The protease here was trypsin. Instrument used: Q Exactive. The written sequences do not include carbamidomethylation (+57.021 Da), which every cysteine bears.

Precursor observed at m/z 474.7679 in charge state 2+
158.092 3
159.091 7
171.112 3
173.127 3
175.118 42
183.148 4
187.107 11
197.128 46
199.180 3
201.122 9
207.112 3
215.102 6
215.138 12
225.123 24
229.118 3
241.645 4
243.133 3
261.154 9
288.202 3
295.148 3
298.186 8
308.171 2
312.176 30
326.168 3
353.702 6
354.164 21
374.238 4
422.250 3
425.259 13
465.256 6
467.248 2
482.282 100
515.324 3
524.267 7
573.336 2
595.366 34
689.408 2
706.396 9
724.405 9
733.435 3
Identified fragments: 175.118 = y1 | 312.176 = y2 | 425.259 = y3 | 482.282 = y4 | 241.645 = y4++ | 595.366 = y5 | 298.186 = y5++ | 724.405 = y6 | 225.123 = b2 | 354.164 = b3 | 467.248 = b4 | 524.267 = b5 | 158.092 = y1-NH3 | 295.148 = y2-NH3 | 465.256 = y4-NH3 | 706.396 = y6-H2O | 353.702 = y6-H2O++ | 207.112 = b2-H2O | 197.128 = a2 | 326.168 = a3 | 171.112 = internal LG | 215.138 = internal LE-CO | 243.133 = internal LE | 308.171 = internal GLH
Best hit: (pyro)-QLELGLHR (almost certain, 99%)
Mods: cyclisation to pyroglutamate on the N-terminus
Molecular formula: C42H69N13O12
Matched intensity: 84%
Neutral mass: 947.521 Da
Order not fixed by the main ion series: Q1-L2